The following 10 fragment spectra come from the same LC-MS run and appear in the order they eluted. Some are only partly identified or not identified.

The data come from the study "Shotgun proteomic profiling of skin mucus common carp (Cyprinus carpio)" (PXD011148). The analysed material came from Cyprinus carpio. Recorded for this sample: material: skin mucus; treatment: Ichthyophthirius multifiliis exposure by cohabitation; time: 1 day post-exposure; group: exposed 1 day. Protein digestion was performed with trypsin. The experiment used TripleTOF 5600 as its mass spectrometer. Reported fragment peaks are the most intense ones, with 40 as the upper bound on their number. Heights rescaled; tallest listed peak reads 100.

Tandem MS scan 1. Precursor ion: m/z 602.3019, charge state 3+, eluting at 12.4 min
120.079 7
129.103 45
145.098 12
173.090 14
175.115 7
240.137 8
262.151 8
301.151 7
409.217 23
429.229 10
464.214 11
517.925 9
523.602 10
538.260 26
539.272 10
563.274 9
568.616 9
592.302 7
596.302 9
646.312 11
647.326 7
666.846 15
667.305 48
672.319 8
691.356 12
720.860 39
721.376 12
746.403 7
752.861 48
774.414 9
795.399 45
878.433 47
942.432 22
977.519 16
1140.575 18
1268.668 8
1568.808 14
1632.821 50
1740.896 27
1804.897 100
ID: SKQEQASVNSTARENR (fairly confident)
Peak labels:
m/z 596.30: parent-H2O+++
m/z 666.85: y12++
m/z 746.40: y6+
m/z 795.40: y14++

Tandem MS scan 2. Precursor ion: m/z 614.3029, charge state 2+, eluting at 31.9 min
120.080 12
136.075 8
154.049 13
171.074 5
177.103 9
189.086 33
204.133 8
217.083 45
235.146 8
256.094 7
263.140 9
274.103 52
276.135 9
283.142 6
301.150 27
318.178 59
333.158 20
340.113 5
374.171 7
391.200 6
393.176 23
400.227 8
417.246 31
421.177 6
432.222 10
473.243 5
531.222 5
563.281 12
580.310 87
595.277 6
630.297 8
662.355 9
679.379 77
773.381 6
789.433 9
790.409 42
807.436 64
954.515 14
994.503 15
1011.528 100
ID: SEGFQVYVNGK (confident)
Peak labels:
m/z 120.08: imm(F)
m/z 136.08: imm(Y)
m/z 189.09: a2+
m/z 204.13: y2+
m/z 217.08: b2+
m/z 235.15: int. VY-CO
m/z 256.09: b3-H2O+
m/z 263.14: int. VY
m/z 274.10: b3+
m/z 276.14: int. FQ
m/z 301.15: y3-NH3+
m/z 318.18: y3+
m/z 333.16: int. GFQ
m/z 391.20: int. QVY
m/z 393.18: a4+
m/z 417.25: y4+
m/z 421.18: b4+
m/z 432.22: int. GFQV
m/z 531.22: b5-H2O+
m/z 563.28: y5-NH3+
m/z 580.31: y5+
m/z 630.30: b6-H2O+
m/z 662.36: y6-NH3+
m/z 679.38: y6+
m/z 790.41: y7-NH3+
m/z 807.44: y7+
m/z 954.52: y8+
m/z 994.50: y9-NH3+
m/z 1011.53: y9+

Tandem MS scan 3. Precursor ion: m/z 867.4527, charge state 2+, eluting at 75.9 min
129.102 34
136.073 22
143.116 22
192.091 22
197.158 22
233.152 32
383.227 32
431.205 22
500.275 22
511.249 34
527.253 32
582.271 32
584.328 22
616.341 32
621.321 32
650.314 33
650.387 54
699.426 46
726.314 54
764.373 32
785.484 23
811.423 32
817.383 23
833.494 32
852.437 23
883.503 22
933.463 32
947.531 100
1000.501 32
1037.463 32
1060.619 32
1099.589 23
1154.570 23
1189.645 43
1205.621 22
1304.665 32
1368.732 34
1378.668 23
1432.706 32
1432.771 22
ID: TSIENEINVIM(ox)VDLK (fairly confident)
Peak labels:
m/z 129.10: y1-H2O+
m/z 527.25: b5-H2O+
m/z 621.32: y5+
m/z 833.49: y7+
m/z 947.53: y8+
m/z 1000.50: b9+
m/z 1060.62: y9+
m/z 1189.65: y10+
m/z 1432.77: y12+

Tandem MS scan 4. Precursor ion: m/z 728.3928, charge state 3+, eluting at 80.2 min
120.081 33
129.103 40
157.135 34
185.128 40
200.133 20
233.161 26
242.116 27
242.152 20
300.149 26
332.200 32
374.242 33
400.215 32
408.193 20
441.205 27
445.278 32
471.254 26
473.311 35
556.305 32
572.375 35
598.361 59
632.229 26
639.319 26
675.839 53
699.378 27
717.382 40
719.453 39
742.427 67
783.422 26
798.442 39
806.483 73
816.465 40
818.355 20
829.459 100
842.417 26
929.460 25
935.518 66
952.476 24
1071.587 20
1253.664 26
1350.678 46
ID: GASAILAAQLDTELSGSPVQVR (fairly confident)
Peak labels:
m/z 400.22: b5+
m/z 598.36: y5+
m/z 742.43: y7+
m/z 783.42: b9+
m/z 829.46: y8+
m/z 1071.59: y10+

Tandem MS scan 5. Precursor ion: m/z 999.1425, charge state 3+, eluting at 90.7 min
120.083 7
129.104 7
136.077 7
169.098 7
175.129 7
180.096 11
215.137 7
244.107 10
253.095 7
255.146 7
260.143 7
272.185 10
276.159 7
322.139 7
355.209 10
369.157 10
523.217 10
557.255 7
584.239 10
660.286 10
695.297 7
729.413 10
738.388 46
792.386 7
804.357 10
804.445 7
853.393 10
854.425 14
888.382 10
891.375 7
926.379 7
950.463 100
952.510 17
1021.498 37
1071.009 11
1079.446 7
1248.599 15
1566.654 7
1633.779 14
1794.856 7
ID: SDFIM(ox)LNLVHETTDDNLAPDGFYVPR (tentative)
Peak labels:
m/z 120.08: imm(F)
m/z 136.08: imm(Y)
m/z 169.10: int. AP
m/z 255.15: y2-NH3+
m/z 322.14: a3+
m/z 738.39: y6+
m/z 950.46: b8+
m/z 1021.50: y9+
m/z 1071.01: y19-H2O++

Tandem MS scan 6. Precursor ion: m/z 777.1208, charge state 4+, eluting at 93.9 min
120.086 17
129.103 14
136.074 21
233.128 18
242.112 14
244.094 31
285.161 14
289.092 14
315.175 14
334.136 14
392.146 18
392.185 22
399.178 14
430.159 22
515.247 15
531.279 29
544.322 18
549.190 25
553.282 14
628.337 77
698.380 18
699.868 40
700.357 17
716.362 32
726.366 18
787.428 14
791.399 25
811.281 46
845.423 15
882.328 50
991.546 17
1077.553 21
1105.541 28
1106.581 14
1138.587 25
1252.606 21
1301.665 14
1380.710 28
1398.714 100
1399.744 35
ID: C(cam)AGMEFDAIAVNEEGIPYFFKGDHLFK (fairly confident)
Peak labels:
m/z 129.10: y1-H2O+
m/z 136.07: imm(Y)
m/z 244.09: int. NE
m/z 289.09: b3+
m/z 392.15: int. EFD
m/z 430.16: int. NEEG
m/z 544.32: y4+
m/z 549.19: b5+
m/z 699.87: y11++
m/z 716.36: y6+
m/z 811.28: b7+
m/z 882.33: b8+
m/z 991.55: y8+
m/z 1138.59: y9+
m/z 1301.67: y10+
m/z 1380.71: y11-H2O+
m/z 1398.71: y11+

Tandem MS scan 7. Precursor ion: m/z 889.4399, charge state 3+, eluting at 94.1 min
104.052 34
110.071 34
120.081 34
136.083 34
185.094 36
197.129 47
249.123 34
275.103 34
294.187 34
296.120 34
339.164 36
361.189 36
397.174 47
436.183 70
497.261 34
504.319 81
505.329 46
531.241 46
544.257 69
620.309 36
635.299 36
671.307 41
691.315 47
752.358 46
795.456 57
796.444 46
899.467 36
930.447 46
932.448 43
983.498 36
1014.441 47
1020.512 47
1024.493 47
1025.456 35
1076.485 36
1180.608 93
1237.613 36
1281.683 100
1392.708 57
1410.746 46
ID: (pyro)-QTPSGFTLDDVIQTGVDNPGHPFIK (tentative)
Peak labels:
m/z 110.07: imm(H)
m/z 120.08: imm(F)
m/z 185.09: a2+
m/z 397.17: b4+
m/z 436.18: b5-H2O+
m/z 504.32: y4+
m/z 795.46: y7+
m/z 1180.61: y11+
m/z 1281.68: y12+
m/z 1392.71: y13-NH3+

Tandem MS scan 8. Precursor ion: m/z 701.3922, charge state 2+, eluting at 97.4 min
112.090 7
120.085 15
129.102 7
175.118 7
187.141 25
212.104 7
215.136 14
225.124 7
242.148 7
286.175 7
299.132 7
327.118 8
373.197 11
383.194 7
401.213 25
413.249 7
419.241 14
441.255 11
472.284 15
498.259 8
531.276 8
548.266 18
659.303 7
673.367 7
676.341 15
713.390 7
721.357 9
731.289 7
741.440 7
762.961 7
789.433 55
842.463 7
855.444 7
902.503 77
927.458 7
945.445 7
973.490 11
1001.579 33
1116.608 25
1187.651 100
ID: TLADVLIQEMIR (confident)
Peak labels:
m/z 175.12: y1+
m/z 187.14: a2+
m/z 215.14: b2+
m/z 242.15: int. IQ
m/z 286.18: b3+
m/z 383.19: b4-H2O+
m/z 419.24: y3+
m/z 676.34: y5+
m/z 789.43: y6+
m/z 902.50: y7+
m/z 1001.58: y8+
m/z 1116.61: y9+
m/z 1187.65: y10+

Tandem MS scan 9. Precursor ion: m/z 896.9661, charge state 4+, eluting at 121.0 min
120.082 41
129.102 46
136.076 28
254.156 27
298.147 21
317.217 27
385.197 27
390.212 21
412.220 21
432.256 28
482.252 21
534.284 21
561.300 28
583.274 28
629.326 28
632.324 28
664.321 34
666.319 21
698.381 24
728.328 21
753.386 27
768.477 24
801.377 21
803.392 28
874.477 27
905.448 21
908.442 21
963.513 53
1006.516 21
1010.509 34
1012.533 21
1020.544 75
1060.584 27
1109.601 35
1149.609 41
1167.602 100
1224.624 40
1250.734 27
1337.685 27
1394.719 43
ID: KLDSLTTGFGFPVGAATLADEVGIDVAAHVAEDLGK (fairly confident)
Peak labels:
m/z 120.08: imm(F)
m/z 129.10: y1-H2O+
m/z 317.22: y3+
m/z 482.25: b9++
m/z 632.32: y6+
m/z 963.51: b9+
m/z 1010.51: y10+
m/z 1020.54: b10+
m/z 1109.60: y11+
m/z 1149.61: b11-H2O+
m/z 1167.60: b11+
m/z 1224.62: y12+
m/z 1337.69: y13+
m/z 1394.72: y14+

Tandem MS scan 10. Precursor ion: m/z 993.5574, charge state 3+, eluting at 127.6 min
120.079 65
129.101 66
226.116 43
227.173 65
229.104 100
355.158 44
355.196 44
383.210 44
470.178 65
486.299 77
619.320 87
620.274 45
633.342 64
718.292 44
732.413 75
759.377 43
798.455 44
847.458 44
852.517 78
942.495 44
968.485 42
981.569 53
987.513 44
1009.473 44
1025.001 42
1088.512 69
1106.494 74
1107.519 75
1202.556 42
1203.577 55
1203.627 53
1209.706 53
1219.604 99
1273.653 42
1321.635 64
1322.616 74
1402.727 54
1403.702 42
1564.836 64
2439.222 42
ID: LLAVEAGVSIATLLPQEDLEALVM(ox)PTLR (tentative)
Peak labels:
m/z 227.17: b2+
m/z 486.30: y4+
m/z 633.34: y5+
m/z 732.41: y6+
m/z 981.57: y9-CH4SO+
m/z 1402.73: y12+